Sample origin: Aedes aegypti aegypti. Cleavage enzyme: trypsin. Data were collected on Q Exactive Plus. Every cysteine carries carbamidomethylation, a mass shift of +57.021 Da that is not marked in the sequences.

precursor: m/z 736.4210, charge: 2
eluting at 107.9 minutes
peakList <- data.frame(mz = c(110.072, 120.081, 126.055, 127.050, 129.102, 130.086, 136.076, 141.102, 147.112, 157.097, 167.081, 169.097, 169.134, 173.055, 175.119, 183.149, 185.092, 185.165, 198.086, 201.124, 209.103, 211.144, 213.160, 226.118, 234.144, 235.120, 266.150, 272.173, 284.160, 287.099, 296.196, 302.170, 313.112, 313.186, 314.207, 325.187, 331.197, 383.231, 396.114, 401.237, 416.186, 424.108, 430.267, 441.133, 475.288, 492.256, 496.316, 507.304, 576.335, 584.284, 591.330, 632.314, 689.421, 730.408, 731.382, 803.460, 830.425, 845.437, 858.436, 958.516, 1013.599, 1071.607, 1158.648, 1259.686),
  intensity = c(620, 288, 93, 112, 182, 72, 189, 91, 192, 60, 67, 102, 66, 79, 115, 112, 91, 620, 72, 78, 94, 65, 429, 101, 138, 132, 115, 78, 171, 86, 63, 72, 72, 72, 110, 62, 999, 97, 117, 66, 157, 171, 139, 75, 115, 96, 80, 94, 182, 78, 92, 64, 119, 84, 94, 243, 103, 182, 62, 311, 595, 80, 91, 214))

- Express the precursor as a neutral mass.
  With 1.00728 as the proton mass, (m/z − 1.00728) × 2 = 1470.827 Da.

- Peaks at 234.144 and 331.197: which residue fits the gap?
  Taking the difference yields 97.053, in agreement with proline (P), residue mass 97.053.

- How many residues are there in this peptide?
  Number of residues: 14.

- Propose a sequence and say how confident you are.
  IVTSLLDSNVVPSK, probability 99%

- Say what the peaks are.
  147.112 (y1); 234.144 (y2); 331.197 (y3); 430.267 (y4); 730.408 (y7); 845.437 (y8); 958.516 (y9); 1071.607 (y10); 1158.648 (y11); 1259.686 (y12); 213.160 (b2); 314.207 (b3); 401.237 (b4); 129.102 (y1-H2O); 130.086 (y1-NH3); 313.186 (y3-H2O); 296.196 (b3-H2O); 383.231 (b4-H2O); 496.316 (b5-H2O); 185.165 (a2); 157.097 (internal PS-CO); 167.081 (internal PS-H2O); 185.092 (internal PS); 201.124 (internal VT); 266.150 (internal VPS-H2O); 284.160 (internal VPS); 302.170 (internal TSL)

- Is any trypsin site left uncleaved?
  No missed sites.

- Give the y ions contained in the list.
  y1, y2, y3, y4, y7, y8, y9, y10, y11 and y12.

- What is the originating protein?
  AAEL000786-PA (AaeL_AAEL000786, Q17NA1), residues 160 to 173 (other genes whose proteins hold it: 1).

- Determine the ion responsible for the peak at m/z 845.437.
  The peak at m/z 845.437 belongs to y8, i.e. the last 8 residues (DSNVVPSK), charge 1+.